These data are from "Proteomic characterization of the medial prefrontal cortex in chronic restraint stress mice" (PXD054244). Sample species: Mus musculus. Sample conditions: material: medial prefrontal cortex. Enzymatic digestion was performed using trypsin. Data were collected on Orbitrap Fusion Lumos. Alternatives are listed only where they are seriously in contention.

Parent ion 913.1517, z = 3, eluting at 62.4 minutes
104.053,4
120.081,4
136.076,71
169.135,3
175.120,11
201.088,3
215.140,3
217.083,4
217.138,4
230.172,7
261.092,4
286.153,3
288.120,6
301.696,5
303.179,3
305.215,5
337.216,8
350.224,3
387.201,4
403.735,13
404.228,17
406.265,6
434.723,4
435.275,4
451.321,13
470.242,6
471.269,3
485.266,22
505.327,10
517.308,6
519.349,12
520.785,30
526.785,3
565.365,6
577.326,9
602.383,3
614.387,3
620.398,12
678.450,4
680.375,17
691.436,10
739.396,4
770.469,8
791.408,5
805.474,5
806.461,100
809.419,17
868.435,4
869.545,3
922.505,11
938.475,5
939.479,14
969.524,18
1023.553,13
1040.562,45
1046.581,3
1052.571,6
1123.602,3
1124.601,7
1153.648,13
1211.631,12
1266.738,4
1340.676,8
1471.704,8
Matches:
* (+304.21)-TLTADYALLMESTTIEYITQR (prob. 99%)
PTMs: a TMTpro tag on the N-terminus
Elemental formula: C115[13C]7H198N26[15N]2O40S
Calculated mass: 2736.4216 Da
Mass error: +4.2 ppm
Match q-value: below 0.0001
Taxon: Mus musculus
Neutral mass: 2736.433 Da
Order not fixed by the main ion series: none
Identified fragments: 175.120 = y(1)+; 303.179 = y(2)+; 404.228 = y(3)+; 517.308 = y(4)+; 680.375 = y(5)+; 809.419 = y(6)+; 922.505 = y(7)+; 1023.553 = y(8)+; 1124.601 = y(9)+; 1211.631 = y(10)+; 1340.676 = y(11)+; 406.265 = b(1)+; 519.349 = b(2)+; 620.398 = b(3)+; 691.436 = b(4)+; 806.461 = b(5)+; 969.524 = b(6)+; 1040.562 = b(7)+; 1153.648 = b(8)+; 1266.738 = b(9)+; 286.153 = y(2)-NH3+; 387.201 = y(3)-NH3+; 791.408 = y(6)-H2O+; 602.383 = b(3)-H2O+; 215.140 = internal-LT; 217.083 = internal-ES; 261.092 = internal-ME; 288.120 = internal-TAD; 104.053 = immonium M; 136.076 = immonium Y; 305.215 = intact tag